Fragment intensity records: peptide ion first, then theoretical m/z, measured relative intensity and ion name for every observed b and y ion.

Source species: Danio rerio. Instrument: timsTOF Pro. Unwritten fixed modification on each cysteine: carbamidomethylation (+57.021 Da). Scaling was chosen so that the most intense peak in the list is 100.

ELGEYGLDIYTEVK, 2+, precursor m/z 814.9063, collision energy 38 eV
  {243.134, 42%} b2
  {300.155, 21%} b3
  {429.198, 92%} b4
  {476.271, 81%} y4
  {592.261, 52%} b5
  {639.335, 94%} y5
  {649.283, 58%} b6
  {752.419, 19%} y6
  {762.367, 37%} b7
  {867.446, 50%} y7
  {877.394, 35%} b8
  {980.530, 17%} y8
  {1037.551, 40%} y9
  {1200.615, 100%} y10
  {1386.679, 17%} y12

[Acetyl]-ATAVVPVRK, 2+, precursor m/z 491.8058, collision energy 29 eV
  {215.103, 8%} b2
  {286.140, 11%} b3
  {303.214, 3%} y2
  {385.208, 18%} b4
  {402.282, 6%} y3
  {484.277, 12%} b5
  {499.335, 100%} y4
  {598.404, 65%} y5
  {697.472, 34%} y6
  {768.509, 12%} y7
  {836.499, 1%} b8
  {869.557, 3%} y8

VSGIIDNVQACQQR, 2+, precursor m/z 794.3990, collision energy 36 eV
  {244.129, 100%} b3
  {303.178, 30%} y2
  {357.213, 86%} b4
  {431.236, 34%} y3
  {470.297, 36%} b5
  {585.324, 37%} b6
  {591.267, 98%} y4
  {662.304, 71%} y5
  {699.367, 49%} b7
  {790.362, 90%} y6
  {798.436, 71%} b8
  {889.431, 24%} y7
  {997.531, 43%} b10
  {1003.474, 26%} y8
  {1118.501, 75%} y9
  {1231.585, 11%} y10

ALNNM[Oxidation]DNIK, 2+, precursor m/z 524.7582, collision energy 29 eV
  {260.197, 8%} y2
  {374.240, 32%} y3
  {413.214, 14%} b4
  {489.267, 58%} y4
  {560.250, 7%} b5
  {636.302, 6%} y5
  {675.277, 14%} b6
  {750.345, 52%} y6
  {864.388, 100%} y7
  {902.404, 6%} b8
  {977.472, 25%} y8

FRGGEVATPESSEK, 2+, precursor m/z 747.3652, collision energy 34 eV
  {304.177, 92%} b2
  {363.187, 12%} y3
  {450.219, 36%} y4
  {547.262, 51%} b5
  {646.331, 26%} b6
  {676.315, 100%} y6
  {717.368, 40%} b7
  {777.362, 51%} y7
  {818.416, 85%} b8
  {848.400, 22%} y8
  {947.468, 12%} y9
  {1044.511, 10%} b10
  {1347.618, 11%} b13

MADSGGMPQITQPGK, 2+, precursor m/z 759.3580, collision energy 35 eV
  {301.187, 71%} y3
  {318.112, 50%} b3
  {405.144, 23%} b4
  {429.246, 52%} y4
  {462.165, 32%} b5
  {519.187, 81%} b6
  {530.293, 93%} y5
  {643.377, 36%} y6
  {650.227, 71%} b7
  {771.436, 40%} y7
  {868.489, 100%} y8
  {875.339, 45%} b9
  {988.423, 10%} b10
  {999.529, 20%} y9
  {1056.551, 10%} y10
  {1089.470, 38%} b11
  {1113.572, 50%} y11
  {1200.604, 29%} y12
  {1217.529, 24%} b12

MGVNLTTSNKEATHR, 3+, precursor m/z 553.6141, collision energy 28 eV
  {288.138, 48%} b3
  {312.178, 41%} y2
  {371.204, 33%} y6^2
  {402.181, 22%} b4
  {413.226, 25%} y3
  {471.741, 45%} y8^2
  {484.263, 34%} y4
  {515.265, 46%} b5
  {522.265, 62%} y9^2
  {572.789, 100%} y10^2
  {613.305, 54%} y5
  {616.312, 19%} b6
  {629.331, 31%} y11^2
  {674.332, 5%} b13^2
  {686.352, 48%} y12^2
  {735.887, 40%} y13^2
  {741.400, 28%} y6
  {764.397, 30%} y14^2
  {855.443, 7%} y7
  {942.475, 28%} y8
  {1043.523, 43%} y9
  {1144.571, 25%} y10

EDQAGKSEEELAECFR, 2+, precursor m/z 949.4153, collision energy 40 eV
  {444.173, 67%} b4
  {611.261, 55%} y4
  {682.298, 100%} y5
  {795.382, 50%} y6
  {924.424, 50%} y7
  {1103.449, 32%} b10
  {1182.510, 90%} y9
  {1216.533, 55%} b11
  {1269.542, 75%} y10

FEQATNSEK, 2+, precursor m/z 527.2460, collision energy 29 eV
  {276.155, 47%} y2
  {277.118, 39%} b2
  {363.187, 75%} y3
  {405.177, 47%} b3
  {476.214, 31%} b4
  {477.230, 57%} y4
  {578.278, 38%} y5
  {649.315, 68%} y6
  {777.374, 100%} y7
  {906.416, 8%} y8
  {907.379, 39%} b8

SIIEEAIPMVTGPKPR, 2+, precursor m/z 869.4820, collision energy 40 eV
  {314.207, 74%} b3
  {443.250, 18%} b4
  {554.341, 13%} y5
  {572.293, 19%} b5
  {643.330, 100%} b6
  {655.389, 59%} y6
  {754.457, 27%} y7
  {756.414, 35%} b7
  {982.550, 58%} y9
  {1095.634, 44%} y10

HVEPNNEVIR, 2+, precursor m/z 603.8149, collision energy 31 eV
  {175.119, 3%} y1
  {237.135, 38%} b2
  {288.203, 9%} y2
  {366.177, 44%} b3
  {387.271, 7%} y3
  {463.230, 7%} b4
  {516.314, 15%} y4
  {630.357, 11%} y5
  {691.316, 8%} b6
  {744.400, 6%} y6
  {820.358, 36%} b7
  {841.453, 100%} y7
  {919.427, 10%} b8
  {970.495, 43%} y8
  {1032.511, 12%} b9
  {1069.564, 23%} y9